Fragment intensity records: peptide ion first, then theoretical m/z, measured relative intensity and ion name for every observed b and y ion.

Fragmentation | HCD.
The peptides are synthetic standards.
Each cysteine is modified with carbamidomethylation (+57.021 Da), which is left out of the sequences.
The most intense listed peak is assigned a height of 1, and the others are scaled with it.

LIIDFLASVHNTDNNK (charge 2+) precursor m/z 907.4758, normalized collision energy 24
> 147.113 = 0.043 [y(1)]
> 227.175 = 0.361 [b(2)]
> 261.156 = 0.102 [y(2)]
> 340.259 = 0.056 [b(3)]
> 375.199 = 0.190 [y(3)]
> 455.286 = 0.195 [b(4)]
> 490.226 = 0.077 [y(4)]
> 591.273 = 0.121 [y(5)]
> 602.355 = 0.382 [b(5)]
> 606.802 = 0.042 [y(11)^2]
> 680.336 = 0.310 [y(12)^2]
> 705.316 = 0.242 [y(6)]
> 715.439 = 0.195 [b(6)]
> 737.850 = 0.366 [y(13)^2]
> 786.476 = 0.140 [b(7)]
> 794.392 = 1.000 [y(14)^2]
> 834.423 = 0.054 [b(15)^2]
> 842.375 = 0.625 [y(7)]
> 850.934 = 0.095 [y(15)^2]
> 873.508 = 0.044 [b(8)]
> 941.444 = 0.220 [y(8)]
> 972.576 = 0.039 [b(9)]
> 1028.476 = 0.675 [y(9)]
> 1099.513 = 0.813 [y(10)]
> 1109.635 = 0.164 [b(10)]
> 1212.597 = 0.394 [y(11)]
> 1223.678 = 0.062 [b(11)]
> 1324.726 = 0.086 [b(12)]
> 1359.665 = 0.190 [y(12)]
> 1439.753 = 0.182 [b(13)]
> 1474.692 = 0.242 [y(13)]
> 1553.796 = 0.060 [b(14)]
> 1587.776 = 0.161 [y(14)]
> 1667.839 = 0.032 [b(15)]

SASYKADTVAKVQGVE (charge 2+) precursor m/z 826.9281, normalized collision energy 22
> 148.060 = 0.054 [y(1)]
> 159.076 = 0.029 [b(2)]
> 246.108 = 0.056 [b(3)]
> 247.129 = 0.019 [y(2)]
> 304.150 = 0.027 [y(3)]
> 409.172 = 0.059 [b(4)]
> 432.209 = 0.214 [y(4)]
> 531.277 = 0.107 [y(5)]
> 537.267 = 0.089 [b(5)]
> 608.304 = 0.141 [b(6)]
> 611.327 = 0.037 [b(12)^2]
> 622.846 = 0.086 [y(12)^2]
> 659.372 = 0.099 [y(6)]
> 675.357 = 0.459 [b(13)^2]
> 704.378 = 0.141 [y(13)^2]
> 723.331 = 0.153 [b(7)]
> 730.409 = 0.210 [y(7)]
> 747.894 = 0.158 [y(14)^2]
> 753.402 = 1.000 [b(15)^2]
> 824.378 = 0.088 [b(8)]
> 829.478 = 0.073 [y(8)]
> 923.447 = 0.244 [b(9)]
> 930.525 = 0.127 [y(9)]
> 994.484 = 0.172 [b(10)]
> 1045.552 = 0.126 [y(10)]
> 1116.589 = 0.238 [y(11)]
> 1122.579 = 0.108 [b(11)]
> 1221.647 = 0.152 [b(12)]
> 1244.684 = 0.046 [y(12)]
> 1406.727 = 0.021 [b(14)]

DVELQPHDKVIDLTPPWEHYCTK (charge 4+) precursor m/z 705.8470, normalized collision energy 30
> 147.113 = 0.029 [y(1)]
> 215.103 = 0.276 [b(2)]
> 248.160 = 0.025 [y(2)]
> 344.145 = 0.238 [b(3)]
> 354.660 = 0.025 [y(5)^2]
> 406.518 = 0.006 [y(9)^3]
> 408.191 = 0.025 [y(3)]
> 457.229 = 0.079 [b(4)]
> 512.221 = 0.008 [y(7)^2]
> 531.764 = 0.014 [b(9)^2]
> 560.748 = 0.080 [y(8)^2]
> 571.254 = 0.038 [y(4)]
> 581.299 = 0.031 [b(10)^2]
> 585.288 = 0.016 [b(5)]
> 609.274 = 1.000 [y(9)^2]
> 629.654 = 0.008 [y(15)^3]
> 659.798 = 0.080 [y(10)^2]
> 695.354 = 0.042 [b(12)^2]
> 708.313 = 0.046 [y(5)]
> 713.682 = 0.016 [y(17)^3]
> 716.340 = 0.018 [y(11)^2]
> 746.033 = 0.111 [y(18)^3]
> 773.853 = 0.059 [y(12)^2]
> 788.720 = 0.010 [y(19)^3]
> 802.420 = 0.021 [b(14)^2]
> 826.414 = 0.035 [y(20)^3]
> 830.395 = 0.038 [y(13)^2]
> 837.356 = 0.028 [y(6)]
> 858.409 = 0.010 [b(21)^3]
> 869.428 = 0.052 [y(21)^3]
> 879.930 = 0.008 [y(14)^2]
> 1023.435 = 0.022 [y(7)]
> 1062.521 = 0.009 [b(9)]
> 1118.546 = 0.034 [y(18)^2]
> 1120.488 = 0.096 [y(8)]
> 1161.590 = 0.013 [b(10)]
> 1217.541 = 0.171 [y(9)]
> 1318.589 = 0.011 [y(10)]

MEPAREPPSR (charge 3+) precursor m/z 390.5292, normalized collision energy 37
> 175.119 = 0.443 [y(1)]
> 261.090 = 0.084 [b(2)]
> 262.151 = 0.061 [y(2)]
> 359.204 = 0.157 [y(3)]
> 371.204 = 0.050 [y(6)^2]
> 406.722 = 0.207 [y(7)^2]
> 455.249 = 1.000 [y(8)^2]
> 456.257 = 0.864 [y(4)]
> 519.770 = 0.111 [y(9)^2]
> 585.299 = 0.116 [y(5)]

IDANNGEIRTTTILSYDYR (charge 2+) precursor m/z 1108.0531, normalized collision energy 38
> 175.119 = 0.181 [y(1)]
> 229.118 = 0.057 [b(2)]
> 338.182 = 1.000 [y(2)]
> 703.305 = 0.027 [y(5)]
> 751.404 = 0.051 [y(12)^2]
> 816.389 = 0.055 [y(6)]
> 993.998 = 0.188 [y(17)^2]
> 1030.520 = 0.021 [y(8)]
> 1131.568 = 0.015 [y(9)]
> 1232.616 = 0.046 [y(10)]

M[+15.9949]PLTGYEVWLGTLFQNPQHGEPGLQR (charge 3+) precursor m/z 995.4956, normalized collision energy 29
> 175.119 = 0.937 [y(1)]
> 245.095 = 0.555 [b(2)]
> 358.180 = 0.697 [b(3)]
> 459.227 = 0.517 [b(4)]
> 559.789 = 0.472 [y(10)^2]
> 570.336 = 0.957 [y(5)]
> 699.378 = 0.339 [y(6)]
> 754.374 = 0.348 [y(13)^2]
> 756.400 = 0.577 [y(7)]
> 861.440 = 0.371 [y(15)^2]
> 889.950 = 0.738 [y(16)^2]
> 946.492 = 1.000 [y(17)^2]
> 1039.532 = 0.760 [y(18)^2]
> 1089.066 = 0.392 [y(19)^2]
> 1118.570 = 0.762 [y(10)]
> 1263.608 = 0.708 [b(11)]
> 1263.630 = 0.708 [y(22)^2]
> 1314.154 = 0.573 [y(23)^2]

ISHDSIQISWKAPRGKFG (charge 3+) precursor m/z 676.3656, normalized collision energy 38
> 201.123 = 0.749 [b(2)]
> 223.108 = 0.289 [y(2)]
> 391.196 = 0.151 [b(7)^2]
> 453.209 = 0.343 [b(4)]
> 540.241 = 0.234 [b(5)]
> 661.378 = 0.717 [y(6)]
> 732.415 = 1.000 [y(7)]
> 781.384 = 0.212 [b(7)]
> 860.510 = 0.829 [y(8)]
> 1046.589 = 0.399 [y(9)]
> 1133.621 = 0.623 [y(10)]
> 1246.705 = 0.175 [y(11)]

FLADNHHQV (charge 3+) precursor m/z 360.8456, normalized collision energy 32
> 118.086 = 0.569 [y(1)]
> 246.145 = 0.228 [y(2)]
> 261.160 = 0.215 [b(2)]
> 317.656 = 0.189 [y(5)^2]
> 375.170 = 0.448 [y(6)^2]
> 383.204 = 1.000 [y(3)]
> 410.688 = 0.465 [y(7)^2]
> 467.230 = 0.073 [y(8)^2]
> 520.263 = 0.276 [y(4)]
> 634.306 = 0.282 [y(5)]
> 749.333 = 0.463 [y(6)]
> 820.370 = 0.472 [y(7)]

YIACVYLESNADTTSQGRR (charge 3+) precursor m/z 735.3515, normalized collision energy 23
> 175.119 = 0.010 [y(1)]
> 277.155 = 0.210 [b(2)]
> 348.192 = 0.057 [b(3)]
> 508.222 = 0.031 [b(4)]
> 596.787 = 0.043 [y(11)^2]
> 607.291 = 0.056 [b(5)]
> 661.308 = 0.059 [y(12)^2]
> 717.850 = 0.110 [y(13)^2]
> 770.354 = 0.022 [b(6)]
> 799.382 = 0.421 [y(14)^2]
> 848.916 = 0.254 [y(15)^2]
> 883.438 = 0.021 [b(7)]
> 928.931 = 0.277 [y(16)^2]
> 964.450 = 1.000 [y(17)^2]
> 1015.468 = 0.019 [b(18)^2]
> 1020.992 = 0.037 [y(18)^2]